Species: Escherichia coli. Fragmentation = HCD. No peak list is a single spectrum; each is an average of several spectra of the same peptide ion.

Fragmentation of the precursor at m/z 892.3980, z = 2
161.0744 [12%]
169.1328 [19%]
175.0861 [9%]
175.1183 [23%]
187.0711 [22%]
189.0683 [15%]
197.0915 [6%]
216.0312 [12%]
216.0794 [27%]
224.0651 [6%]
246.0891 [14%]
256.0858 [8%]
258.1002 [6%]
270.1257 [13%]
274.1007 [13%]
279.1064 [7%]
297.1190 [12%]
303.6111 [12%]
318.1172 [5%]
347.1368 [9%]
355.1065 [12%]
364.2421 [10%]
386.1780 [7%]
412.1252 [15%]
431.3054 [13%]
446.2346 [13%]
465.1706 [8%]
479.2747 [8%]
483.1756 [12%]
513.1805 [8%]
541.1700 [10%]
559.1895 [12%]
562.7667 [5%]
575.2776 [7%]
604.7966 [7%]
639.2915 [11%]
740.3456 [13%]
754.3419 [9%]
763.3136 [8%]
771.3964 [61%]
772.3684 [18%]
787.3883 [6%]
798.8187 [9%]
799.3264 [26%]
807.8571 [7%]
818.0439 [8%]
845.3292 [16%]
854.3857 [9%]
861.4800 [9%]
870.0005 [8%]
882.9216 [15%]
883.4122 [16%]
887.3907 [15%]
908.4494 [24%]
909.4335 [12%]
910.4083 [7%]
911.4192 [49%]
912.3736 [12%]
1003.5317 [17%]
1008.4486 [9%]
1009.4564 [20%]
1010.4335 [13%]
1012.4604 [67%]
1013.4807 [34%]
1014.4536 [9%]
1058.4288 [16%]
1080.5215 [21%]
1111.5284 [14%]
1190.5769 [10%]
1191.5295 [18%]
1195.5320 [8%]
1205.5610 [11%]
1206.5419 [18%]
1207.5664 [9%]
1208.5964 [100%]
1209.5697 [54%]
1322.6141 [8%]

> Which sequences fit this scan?
  GMGESNPVTGNTC[Carbamidomethyl]DNVK[Label:2H(4)]	almost certain

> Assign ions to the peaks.
161.0744: a2, 189.0683: b2, 246.0891: b3, 274.1007: internal GES, 364.2421: y3, 479.2747: y4, 559.1895: b6-NH3, 604.7966: y11^2+, 639.2915: y5, 740.3456: y6, 754.3419: b8-H2O, 854.3857: y7, 883.4122: p-H2O^2+, 911.4192: y8, 912.3736: b10-H2O, 1012.4604: y9, 1013.4807: y9 M+1, 1111.5284: y10, 1190.5769: y11-H2O, 1191.5295: y11-NH3, 1208.5964: y11, 1322.6141: y12

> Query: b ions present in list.
b2 and b3.

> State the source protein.
Outer membrane protein A (ompA, P0A910), residues 299 to 315.

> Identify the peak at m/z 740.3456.
The ion y6 accounts for m/z 740.3456: the last 6 residues (TCDNVK), charge 1+.

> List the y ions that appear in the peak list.
y3, y4, y5, y6, y7, y8, y9, y10, y11 and y12.